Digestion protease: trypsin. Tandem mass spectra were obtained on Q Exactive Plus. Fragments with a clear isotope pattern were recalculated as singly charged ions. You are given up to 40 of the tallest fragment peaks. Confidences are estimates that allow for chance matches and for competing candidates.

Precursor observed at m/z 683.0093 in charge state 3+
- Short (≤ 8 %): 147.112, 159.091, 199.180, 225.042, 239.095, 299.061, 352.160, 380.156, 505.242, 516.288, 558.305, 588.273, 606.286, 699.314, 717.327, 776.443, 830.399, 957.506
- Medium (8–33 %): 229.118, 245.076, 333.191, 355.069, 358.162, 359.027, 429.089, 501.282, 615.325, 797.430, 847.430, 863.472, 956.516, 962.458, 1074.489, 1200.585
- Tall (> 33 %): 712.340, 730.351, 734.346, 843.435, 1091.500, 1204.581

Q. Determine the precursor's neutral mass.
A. A neutral mass of 2046.006 Da follows from (m/z − 1.00728) × 3.

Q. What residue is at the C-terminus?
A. Lysine [K].

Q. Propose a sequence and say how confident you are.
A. KNDFTQIDELIS(fo)GGPAWK (confidence 90%)

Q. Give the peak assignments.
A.
147.112: y1
333.191: y2
501.282: y4
558.305: y5
615.325: y6
730.351: y7
843.435: y8
956.516: y9
1200.585: y11
505.242: b4
606.286: b5
734.346: b6
847.430: b7
962.458: b8
1091.500: b9
1204.581: b10
712.340: y7-18
588.273: b5-18
717.327: b6-17
830.399: b7-17
229.118: internal ID
245.076: internal DE
358.162: internal IDE
159.091: imm W